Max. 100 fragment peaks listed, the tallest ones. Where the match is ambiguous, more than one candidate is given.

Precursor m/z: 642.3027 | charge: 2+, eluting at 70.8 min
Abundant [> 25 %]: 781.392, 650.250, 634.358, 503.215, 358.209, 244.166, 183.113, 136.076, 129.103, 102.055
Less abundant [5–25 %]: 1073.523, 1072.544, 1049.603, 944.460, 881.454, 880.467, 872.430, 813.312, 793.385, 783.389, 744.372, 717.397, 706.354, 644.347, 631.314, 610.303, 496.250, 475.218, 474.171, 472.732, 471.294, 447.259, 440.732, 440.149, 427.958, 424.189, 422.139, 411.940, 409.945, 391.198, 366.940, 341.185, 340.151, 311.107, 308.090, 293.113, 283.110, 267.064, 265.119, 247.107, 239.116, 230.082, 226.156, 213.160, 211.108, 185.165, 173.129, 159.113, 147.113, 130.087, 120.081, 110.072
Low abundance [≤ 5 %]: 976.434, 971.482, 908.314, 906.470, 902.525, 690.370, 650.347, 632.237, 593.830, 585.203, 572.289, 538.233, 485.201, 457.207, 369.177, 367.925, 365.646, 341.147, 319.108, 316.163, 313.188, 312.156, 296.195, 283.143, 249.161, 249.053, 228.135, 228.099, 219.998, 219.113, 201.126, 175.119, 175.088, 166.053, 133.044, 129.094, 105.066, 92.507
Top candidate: (pyro)-QVEYM(ox)YINPK
Confidence in the match: very high
PTMs: cyclisation to pyroglutamate on the N-terminus and oxidation on M5
Formula: C59H86N12O18S
Intensity explained: 68%
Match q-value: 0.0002
Order taken from the database: Q1-V2
Annotated peaks:
147.113,y1
244.166,y2
358.209,y3
471.294,y4
634.358,y5
781.392,y6
391.198,y6^2
944.460,y7
472.732,y7^2
211.108,b2
340.151,b3
503.215,b4
650.250,b5
813.312,b6
129.103,y1-18
130.087,y1-17
226.156,y2-18
341.185,y3-17
717.397,y6-64
440.732,y7-64^2
485.201,b4-18
632.237,b5-18
183.113,a2
312.156,a3
475.218,a4
610.303,p-64^2
228.135,int. IN
265.119,int. EY-28
283.110,int. YM(ox)-28
293.113,int. EY
311.107,int. YM(ox)
422.139,int. EYM(ox)-18
424.189,int. M(ox)YI
440.149,int. EYM(ox)
474.171,int. YM(ox)Y
538.233,int. M(ox)YIN
102.055,Imm-E
136.076,Imm-Y

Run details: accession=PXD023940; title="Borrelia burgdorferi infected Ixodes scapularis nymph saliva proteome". Sample conditions: organism: Ixodes scapularis; material: saliva. The digest was prepared with trypsin. Which instrument? Q Exactive.